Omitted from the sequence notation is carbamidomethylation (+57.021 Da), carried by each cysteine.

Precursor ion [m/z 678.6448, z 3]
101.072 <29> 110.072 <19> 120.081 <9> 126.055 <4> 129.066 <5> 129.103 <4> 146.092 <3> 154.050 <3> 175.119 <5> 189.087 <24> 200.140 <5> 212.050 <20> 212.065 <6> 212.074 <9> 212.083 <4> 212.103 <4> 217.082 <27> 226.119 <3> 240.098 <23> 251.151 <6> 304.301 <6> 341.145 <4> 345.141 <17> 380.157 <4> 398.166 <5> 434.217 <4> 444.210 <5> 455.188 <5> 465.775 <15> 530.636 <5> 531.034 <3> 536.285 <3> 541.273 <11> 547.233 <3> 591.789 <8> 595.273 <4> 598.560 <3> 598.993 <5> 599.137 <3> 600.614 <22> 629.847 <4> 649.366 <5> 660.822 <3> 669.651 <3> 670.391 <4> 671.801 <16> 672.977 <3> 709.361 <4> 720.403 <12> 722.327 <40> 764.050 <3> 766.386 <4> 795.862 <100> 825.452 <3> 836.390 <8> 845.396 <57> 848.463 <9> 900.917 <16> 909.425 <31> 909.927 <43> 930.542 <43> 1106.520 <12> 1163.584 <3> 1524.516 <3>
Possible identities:
1) SEQVFTCSVCQETFRR	fairly confident
Mods: only the fixed ones | Molecular formula: C84H132N26O29S2 | Calculated monoisotopic mass: 2032.9095 Da | Mass error: +1.5 ppm | From protein: Zinc finger and BTB domain-containing protein 48 (ZBTB48, P10074) | Location: 346-361 | Taxon: Homo sapiens | Observed mass: 2032.913 Da
Matched peaks: {"y12++": 795.86, "y13++": 845.40, "y14++ isotope": 909.93, "y11++": 722.33, "y14++": 909.43, "imm(Q)": 101.07, "b2": 217.08, "a2": 189.09, "b3": 345.14, "y10++": 671.80, "y14-NH3++": 900.92, "imm(F)": 120.08, "y9++": 591.79, "y13-H2O++": 836.39, "b4": 444.21, "y1": 175.12}

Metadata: The sample was prepared from Homo sapiens. Recorded for this sample: strain: U2OS; material: cells; method: Q Exactive HF; fraction: F4. The protein sample was treated with trypsin for digestion. Spectra were acquired by HCD fragmentation.